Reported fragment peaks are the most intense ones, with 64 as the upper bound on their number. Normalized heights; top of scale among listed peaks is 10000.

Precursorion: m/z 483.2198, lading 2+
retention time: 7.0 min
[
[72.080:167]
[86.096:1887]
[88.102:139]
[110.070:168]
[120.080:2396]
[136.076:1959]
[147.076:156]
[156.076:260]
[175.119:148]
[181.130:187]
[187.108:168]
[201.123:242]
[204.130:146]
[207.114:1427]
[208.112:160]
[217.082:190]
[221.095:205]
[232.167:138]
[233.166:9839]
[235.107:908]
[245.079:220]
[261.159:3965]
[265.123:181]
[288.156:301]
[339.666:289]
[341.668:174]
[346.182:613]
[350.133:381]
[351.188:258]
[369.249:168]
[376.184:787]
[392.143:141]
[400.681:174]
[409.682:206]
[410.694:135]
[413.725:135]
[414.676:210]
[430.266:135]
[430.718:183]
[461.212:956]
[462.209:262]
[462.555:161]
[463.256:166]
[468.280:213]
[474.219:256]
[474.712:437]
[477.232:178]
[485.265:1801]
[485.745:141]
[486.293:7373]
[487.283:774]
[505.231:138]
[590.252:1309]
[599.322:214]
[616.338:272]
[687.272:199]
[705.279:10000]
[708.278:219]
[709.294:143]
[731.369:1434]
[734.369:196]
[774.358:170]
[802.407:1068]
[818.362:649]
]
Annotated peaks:
y1 175.119
y3 346.182
y4 461.212
y5 590.252
y6 705.279
y7 818.362
y7++ 409.682
b2 261.159
b3 376.184
b4 505.231
y6-H2O 687.272
y7-H2O++ 400.681
a2 233.166
a4 477.232
parent-H2O++ 474.219
imm. L/I 86.096
imm. F 120.080
Peptide call: FIDEDGNR (prob. 0.99)
Monoisotopic mass: 964.4250 Da; Precursor error: +0.0 ppm; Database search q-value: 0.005; Protein: Particulate methane monooxygenase, B subunit (pmoB, G4SZ64); Position in protein: 393-400; Cleavage: one end was not made by the enzyme; Order not shown by the fragments: G6-N7

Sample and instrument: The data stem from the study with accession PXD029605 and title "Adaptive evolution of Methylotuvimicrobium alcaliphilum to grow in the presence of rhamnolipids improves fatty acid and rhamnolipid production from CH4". The sample under study is from Methylotuvimicrobium alcaliphilum 20Z. Proteins were cut into peptides with trypsin. MS instrument: 6550 iFunnel Q-TOF LC/MS.